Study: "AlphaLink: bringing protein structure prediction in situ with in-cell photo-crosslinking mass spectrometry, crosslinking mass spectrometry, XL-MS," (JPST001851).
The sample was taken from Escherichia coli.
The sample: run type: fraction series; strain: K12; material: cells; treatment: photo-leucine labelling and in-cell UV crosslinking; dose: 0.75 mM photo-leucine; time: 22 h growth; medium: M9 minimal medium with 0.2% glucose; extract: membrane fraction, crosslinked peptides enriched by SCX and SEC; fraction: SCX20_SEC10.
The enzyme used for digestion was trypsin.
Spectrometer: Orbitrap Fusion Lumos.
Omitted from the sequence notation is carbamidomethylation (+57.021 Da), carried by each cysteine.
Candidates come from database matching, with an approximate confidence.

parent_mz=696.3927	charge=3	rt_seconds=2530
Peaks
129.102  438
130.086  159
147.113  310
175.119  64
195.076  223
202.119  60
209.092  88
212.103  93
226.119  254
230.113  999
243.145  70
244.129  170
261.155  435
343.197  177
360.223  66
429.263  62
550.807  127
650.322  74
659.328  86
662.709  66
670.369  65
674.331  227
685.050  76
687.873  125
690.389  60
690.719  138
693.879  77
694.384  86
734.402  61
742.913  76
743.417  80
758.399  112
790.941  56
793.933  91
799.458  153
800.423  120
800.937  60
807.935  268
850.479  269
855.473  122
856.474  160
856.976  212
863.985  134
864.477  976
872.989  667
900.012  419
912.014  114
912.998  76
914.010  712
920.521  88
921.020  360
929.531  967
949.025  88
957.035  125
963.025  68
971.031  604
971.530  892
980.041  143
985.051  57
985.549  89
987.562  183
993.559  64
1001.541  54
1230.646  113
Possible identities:
1) TQIFIIRDQDREVLVNK - 99%
PTMs: none
Monoisotopic mass: 2086.1535 Da
Precursor mass error: +1.3 ppm
Matched intensity: 76%
Bond coverage: 13 of 16
Protein's organism: Escherichia coli
Measured neutral mass: 2086.156 Da
Stretches of unproven order: I6-D8, Q9-D10
Fragment assignments:
129.102,y1-H2O
130.086,y1-NH3
147.113,y1
202.119,a2
212.103,b2-H2O
230.113,b2
243.145,y2-H2O
244.129,y2-NH3
261.155,y2
343.197,b3
360.223,y3
429.263,y7(2+)
550.807,y9(2+)
662.709,y16(3+)
690.389,precursor-H2O(3+)
690.719,precursor-NH3(3+)
693.879,b11(2+)
694.384,b11(2+) iso1
734.402,y12-NH3(2+)
742.913,y12(2+)
743.417,y12(2+) iso1
758.399,b12(2+)
790.941,y13-NH3(2+)
799.458,y13(2+)
807.935,b13(2+)
855.473,b14-H2O(2+)
863.985,y14-H2O(2+)
864.477,b14(2+)
872.989,y14(2+)
914.010,b15(2+)
920.521,y15-H2O(2+)
921.020,y15-NH3(2+)
929.531,y15(2+)
971.031,b16(2+)
971.530,b16(2+) iso1
985.051,y16-NH3(2+)
985.549,y16-NH3(2+) iso1
987.562,b8
993.559,y16(2+)
1230.646,b10